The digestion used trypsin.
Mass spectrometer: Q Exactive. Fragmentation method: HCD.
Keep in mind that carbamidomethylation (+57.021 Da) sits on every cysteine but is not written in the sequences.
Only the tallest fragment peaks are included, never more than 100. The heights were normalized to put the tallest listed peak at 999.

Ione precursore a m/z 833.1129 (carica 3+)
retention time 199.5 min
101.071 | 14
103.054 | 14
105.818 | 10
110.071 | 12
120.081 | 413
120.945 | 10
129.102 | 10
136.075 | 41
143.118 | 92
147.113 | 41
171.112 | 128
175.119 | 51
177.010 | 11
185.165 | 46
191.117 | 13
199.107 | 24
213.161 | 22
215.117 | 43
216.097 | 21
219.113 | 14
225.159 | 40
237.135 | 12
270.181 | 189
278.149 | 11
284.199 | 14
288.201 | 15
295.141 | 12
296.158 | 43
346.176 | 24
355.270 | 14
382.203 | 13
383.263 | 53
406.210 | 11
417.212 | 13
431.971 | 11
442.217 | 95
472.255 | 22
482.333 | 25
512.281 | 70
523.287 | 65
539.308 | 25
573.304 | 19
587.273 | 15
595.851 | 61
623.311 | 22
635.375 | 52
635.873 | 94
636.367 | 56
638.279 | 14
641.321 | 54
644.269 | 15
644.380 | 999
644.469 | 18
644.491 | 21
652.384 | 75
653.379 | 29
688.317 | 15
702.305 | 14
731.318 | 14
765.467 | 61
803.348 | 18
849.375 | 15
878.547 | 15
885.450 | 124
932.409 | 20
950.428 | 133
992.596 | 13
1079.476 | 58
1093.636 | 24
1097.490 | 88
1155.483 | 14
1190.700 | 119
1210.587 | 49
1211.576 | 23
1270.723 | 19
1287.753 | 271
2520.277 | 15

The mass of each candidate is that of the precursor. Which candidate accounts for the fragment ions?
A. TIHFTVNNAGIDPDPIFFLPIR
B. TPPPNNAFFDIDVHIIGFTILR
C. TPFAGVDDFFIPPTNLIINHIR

Which one? C, TPFAGVDDFFIPPTNLIINHIR.

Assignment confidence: confident
Ions assigned:
y1 175.119
y2 288.201
y4 539.308
y5 652.384
y6 765.467
y7 878.547
y8 992.596
y9 1093.636
y10 1190.700
y10++ 595.851
y11 1287.753
y11++ 644.380
b2 199.107
b3 346.176
b4 417.212
b6 573.304
b7 688.317
b8 803.348
b9 950.428
b10 1097.490
b11 1210.587
y11-NH3 1270.723
y11-NH3++ 635.873
b9-H2O 932.409
b10-H2O 1079.476
a2 171.112
internal FA-CO 191.117
internal TN 216.097
internal FA 219.113
internal PPT-H2O 278.149
internal FF 295.141
internal PPT 296.158
internal PFAGV 472.255
internal PPTNL 523.287
internal PPTNLI 636.367
imm H 110.071
imm F 120.081